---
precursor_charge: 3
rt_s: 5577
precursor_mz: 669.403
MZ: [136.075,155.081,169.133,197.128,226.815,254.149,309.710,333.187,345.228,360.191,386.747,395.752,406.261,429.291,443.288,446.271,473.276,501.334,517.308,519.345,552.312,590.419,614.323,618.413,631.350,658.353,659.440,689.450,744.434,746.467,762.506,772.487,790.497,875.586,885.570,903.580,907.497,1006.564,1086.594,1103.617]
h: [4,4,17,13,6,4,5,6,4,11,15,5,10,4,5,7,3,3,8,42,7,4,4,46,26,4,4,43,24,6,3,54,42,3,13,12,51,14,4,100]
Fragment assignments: 1103.617: y10+, 772.487: b5-H2O+, 907.497: y8+, 618.413: b3+, 689.450: b4+, 790.497: b5+, 519.345: b2+, 631.350: y6+, 744.434: y7+, 169.133: internal PV-CO, 1006.564: y9+, 885.570: b6-H2O+, 197.128: internal PV, 903.580: b6+, 360.191: internal PVY, 406.261: b1+, 517.308: y5+, 552.312: y10++, 446.271: y4+, 333.187: y3+, 1086.594: y10-NH3+, 136.075: immonium Y, 658.353: internal PVYLNA, 590.419: a3+, 614.323: y6-NH3+, 473.276: internal LPVY, 762.506: a5+, 501.334: b2-H2O+, 875.586: a6+
Candidate sequences:
  [TMTpro]-TLVATLPVYLNALTGR | 99%
Formula: C86[13C]7H157N21[15N]2O25
Calculated mass: 2005.1897 Da
Matched intensity: 90%
Bond coverage: 13 of 15
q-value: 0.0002
Source protein: Protein translocase subunit SecA (secA, Q6MR29)
Residues: 109-124
Protein's organism: Bdellovibrio bacteriovorus
Neutral mass: 2005.187 Da

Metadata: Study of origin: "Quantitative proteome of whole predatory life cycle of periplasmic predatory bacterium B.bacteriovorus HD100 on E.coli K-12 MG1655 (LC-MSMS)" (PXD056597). organism=Bdellovibrio bacteriovorus HD100. The sample: strain: HD100 and K-12 MG1655; material: cell pellet; genotype: wild type; medium: Ca/HEPES buffer. Peptides were generated by digestion with trypsin. Spectrometer: Orbitrap Fusion Lumos.